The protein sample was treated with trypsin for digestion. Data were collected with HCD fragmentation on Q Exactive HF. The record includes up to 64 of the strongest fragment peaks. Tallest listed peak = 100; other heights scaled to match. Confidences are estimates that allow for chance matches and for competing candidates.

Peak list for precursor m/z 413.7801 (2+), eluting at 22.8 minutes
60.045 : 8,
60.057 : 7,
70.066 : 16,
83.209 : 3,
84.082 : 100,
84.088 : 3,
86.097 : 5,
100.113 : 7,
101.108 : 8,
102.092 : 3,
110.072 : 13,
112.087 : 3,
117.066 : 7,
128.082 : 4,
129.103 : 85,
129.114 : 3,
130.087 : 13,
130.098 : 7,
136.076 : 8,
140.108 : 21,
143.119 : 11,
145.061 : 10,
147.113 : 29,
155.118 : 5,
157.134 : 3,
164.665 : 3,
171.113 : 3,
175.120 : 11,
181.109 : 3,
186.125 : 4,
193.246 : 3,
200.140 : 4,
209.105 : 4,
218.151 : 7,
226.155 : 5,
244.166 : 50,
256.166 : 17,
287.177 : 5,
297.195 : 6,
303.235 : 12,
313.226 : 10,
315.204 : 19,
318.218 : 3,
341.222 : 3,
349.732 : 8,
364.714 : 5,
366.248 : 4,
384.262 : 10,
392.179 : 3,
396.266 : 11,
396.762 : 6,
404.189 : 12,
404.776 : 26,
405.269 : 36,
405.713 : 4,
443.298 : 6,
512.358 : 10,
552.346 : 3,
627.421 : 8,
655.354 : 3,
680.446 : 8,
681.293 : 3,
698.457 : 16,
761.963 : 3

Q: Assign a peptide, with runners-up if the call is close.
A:
1. KAK(prop)KPAK (highly likely)

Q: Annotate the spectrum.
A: 70.066 [immonium P], 84.082 [immonium K-NH3], 101.108 [a(1)], 129.103 [y(1)-H2O], 130.087 [y(1)-NH3], 147.113 [y(1)], 200.140 [b(2)], 218.151 [y(2)], 297.195 [y(3)-H2O], 315.204 [y(3)], 341.222 [y(6)-NH3++], 349.732 [y(6)++], 366.248 [b(3)-H2O], 384.262 [b(3)], 404.776 [parent-H2O++], 405.269 [parent-NH3++], 443.298 [y(4)], 512.358 [b(4)], 627.421 [y(5)], 680.446 [b(6)], 698.457 [y(6)]

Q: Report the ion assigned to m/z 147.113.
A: Peak m/z 147.113 -> y(1): the last residue (K), charge 1+.

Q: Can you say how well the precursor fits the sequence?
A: Error +2.4 ppm vs. calculated m/z 413.7791.

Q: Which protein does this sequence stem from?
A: Histone H1.1 (H1-1, Q02539), residues 23 to 29.